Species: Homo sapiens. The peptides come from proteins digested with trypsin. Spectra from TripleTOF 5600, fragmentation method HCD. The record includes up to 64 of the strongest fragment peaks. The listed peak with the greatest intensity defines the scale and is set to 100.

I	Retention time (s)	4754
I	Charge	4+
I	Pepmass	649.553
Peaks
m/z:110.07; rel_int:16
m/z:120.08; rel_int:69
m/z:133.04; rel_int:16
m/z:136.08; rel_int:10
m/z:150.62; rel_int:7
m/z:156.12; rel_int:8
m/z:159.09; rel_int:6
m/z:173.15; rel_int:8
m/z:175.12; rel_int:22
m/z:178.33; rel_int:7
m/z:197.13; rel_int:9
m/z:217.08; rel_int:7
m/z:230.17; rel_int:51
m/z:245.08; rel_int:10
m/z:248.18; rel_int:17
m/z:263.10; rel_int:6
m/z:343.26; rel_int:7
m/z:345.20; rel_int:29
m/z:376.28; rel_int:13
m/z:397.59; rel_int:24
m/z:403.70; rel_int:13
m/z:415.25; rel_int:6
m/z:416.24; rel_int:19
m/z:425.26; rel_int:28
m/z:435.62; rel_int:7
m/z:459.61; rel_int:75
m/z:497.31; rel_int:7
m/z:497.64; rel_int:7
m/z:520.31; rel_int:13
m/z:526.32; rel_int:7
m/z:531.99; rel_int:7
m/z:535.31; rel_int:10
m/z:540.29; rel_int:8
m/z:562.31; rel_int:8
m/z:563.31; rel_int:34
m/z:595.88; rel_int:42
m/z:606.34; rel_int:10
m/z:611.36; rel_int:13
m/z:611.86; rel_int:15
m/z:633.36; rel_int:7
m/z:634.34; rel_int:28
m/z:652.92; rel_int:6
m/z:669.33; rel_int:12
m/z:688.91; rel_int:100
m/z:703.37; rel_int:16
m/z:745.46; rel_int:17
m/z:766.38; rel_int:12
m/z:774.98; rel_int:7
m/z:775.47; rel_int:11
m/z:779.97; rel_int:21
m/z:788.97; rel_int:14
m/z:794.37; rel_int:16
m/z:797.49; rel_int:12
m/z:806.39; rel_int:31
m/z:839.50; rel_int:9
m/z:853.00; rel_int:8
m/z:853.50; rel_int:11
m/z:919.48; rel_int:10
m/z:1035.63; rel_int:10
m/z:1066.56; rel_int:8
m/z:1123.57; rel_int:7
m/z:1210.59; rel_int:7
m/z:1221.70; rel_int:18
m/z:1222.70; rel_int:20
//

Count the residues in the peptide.
A total of 20 residues.

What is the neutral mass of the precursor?
It comes to 2594.183 Da, via (m/z − 1.00728) × 4.

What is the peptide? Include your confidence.
(+229.16)-N(+0.98)AFAC(+57.02)FDEEASGFIHEDHLR
Match confidence: secure, 99%

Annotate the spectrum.
110.07 immonium H
120.08 immonium F
133.04 immonium C(cam)
175.12 y1
230.17 tag ion
345.20 b1
403.70 y6 2+
416.24 b2
425.26 y3
535.31 a3
540.29 y4
563.31 b3
606.34 a4
634.34 b4
669.33 y5
766.38 a5
794.37 b5
806.39 y6
919.48 y7
1123.57 y9
1210.59 y10